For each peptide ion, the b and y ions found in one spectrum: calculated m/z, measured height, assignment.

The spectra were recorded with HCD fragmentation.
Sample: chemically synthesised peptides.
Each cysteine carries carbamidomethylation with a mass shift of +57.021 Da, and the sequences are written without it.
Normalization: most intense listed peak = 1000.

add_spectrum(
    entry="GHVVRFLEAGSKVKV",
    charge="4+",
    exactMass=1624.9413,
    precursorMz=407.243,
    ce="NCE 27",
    data=[(118.086, 194, "y1"), (195.088, 1000, "b2"), (246.181, 161, "y2"), (275.166, 97, "b5^2+"), (280.692, 65, "y5^2+"), (294.156, 226, "b3"), (309.203, 97, "y6^2+"), (344.721, 355, "y7^2+"), (345.250, 129, "y3"), (348.701, 65, "b6^2+"), (405.243, 290, "b7^2+"), (444.938, 226, "y12^3+"), (460.930, 32, "b13^3+"), (469.764, 548, "b8^2+"), (473.345, 97, "y4"), (477.961, 709, "y13^3+"), (503.628, 355, "b14^3+"), (505.283, 194, "b9^2+"), (523.647, 65, "y14^3+"), (533.793, 194, "b10^2+"), (560.377, 65, "y5"), (577.309, 65, "b11^2+"), (617.369, 290, "y11^2+"), (641.357, 32, "b12^2+"), (666.904, 387, "y12^2+"), (688.435, 65, "y7"), (690.891, 65, "b13^2+"), (938.521, 32, "b8")]
)

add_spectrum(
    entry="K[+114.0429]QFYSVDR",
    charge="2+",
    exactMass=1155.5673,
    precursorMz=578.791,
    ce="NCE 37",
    data=[(175.119, 420, "y1"), (290.146, 80, "y2"), (371.204, 40, "b2"), (389.214, 40, "y3"), (476.246, 270, "y4"), (518.272, 50, "b3"), (639.310, 420, "y5"), (768.367, 40, "b5"), (786.378, 1000, "y6"), (914.437, 380, "y7")]
)

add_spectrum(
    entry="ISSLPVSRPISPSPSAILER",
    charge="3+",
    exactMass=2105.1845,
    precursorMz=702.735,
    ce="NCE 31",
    data=[(175.119, 40, "y1"), (201.123, 40, "b2"), (288.155, 30, "b3"), (393.229, 30, "y7^2+"), (569.335, 20, "b11^2+"), (688.399, 10, "y6"), (755.423, 40, "y14^2+"), (785.452, 30, "y7"), (804.957, 50, "y15^2+"), (853.483, 1000, "y16^2+"), (910.025, 30, "y17^2+"), (953.541, 180, "y18^2+"), (969.536, 20, "y9"), (997.057, 160, "y19^2+"), (1266.705, 30, "y12")]
)

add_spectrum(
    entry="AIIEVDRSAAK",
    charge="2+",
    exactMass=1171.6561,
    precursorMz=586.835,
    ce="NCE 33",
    data=[(147.113, 180, "y1"), (185.128, 470, "b2"), (218.150, 100, "y2"), (289.187, 20, "y3"), (298.213, 100, "b3"), (373.711, 30, "y7^2+"), (376.219, 20, "y4"), (427.255, 60, "b4"), (438.233, 80, "y8^2+"), (494.775, 600, "y9^2+"), (532.320, 180, "y5"), (551.317, 120, "y10^2+"), (647.347, 210, "y6"), (746.416, 490, "y7"), (797.452, 30, "b7"), (875.458, 940, "y8"), (884.484, 40, "b8"), (955.521, 130, "b9"), (988.542, 1000, "y9"), (1026.558, 150, "b10")]
)

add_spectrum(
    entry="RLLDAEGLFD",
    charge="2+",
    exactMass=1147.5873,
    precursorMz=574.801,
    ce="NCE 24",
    data=[(134.045, 40, "y1"), (281.113, 720, "y2"), (349.695, 20, "b6^2+"), (378.206, 80, "b7^2+"), (383.277, 20, "b3"), (394.197, 10, "y3"), (434.748, 150, "b8^2+"), (451.219, 10, "y4"), (498.303, 20, "b4"), (508.282, 60, "b9^2+"), (569.341, 20, "b5"), (698.383, 70, "b6"), (755.405, 300, "b7"), (868.489, 1000, "b8"), (1015.557, 30, "b9")]
)

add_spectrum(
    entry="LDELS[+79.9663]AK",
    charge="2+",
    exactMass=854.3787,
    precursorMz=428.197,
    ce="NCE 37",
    data=[(147.113, 970, "y1"), (218.150, 670, "y2"), (229.118, 1000, "b2"), (358.161, 170, "b3"), (385.148, 150, "y3"), (742.302, 110, "y6")]
)

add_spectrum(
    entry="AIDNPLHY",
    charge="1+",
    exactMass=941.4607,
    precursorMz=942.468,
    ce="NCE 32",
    data=[(185.128, 80, "b2"), (300.155, 80, "b3"), (319.140, 1000, "y2"), (414.198, 270, "b4"), (432.224, 60, "y3"), (511.251, 270, "b5"), (529.277, 360, "y4"), (624.335, 140, "b6"), (643.320, 100, "y5"), (758.347, 40, "y6"), (761.394, 220, "b7")]
)

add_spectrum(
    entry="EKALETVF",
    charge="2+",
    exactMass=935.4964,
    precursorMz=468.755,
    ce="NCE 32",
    data=[(166.086, 1000, "y1"), (258.145, 50, "b2"), (265.155, 90, "y2"), (329.182, 60, "b3"), (442.266, 40, "b4"), (571.309, 80, "b5"), (672.356, 140, "b6"), (771.425, 60, "b7")]
)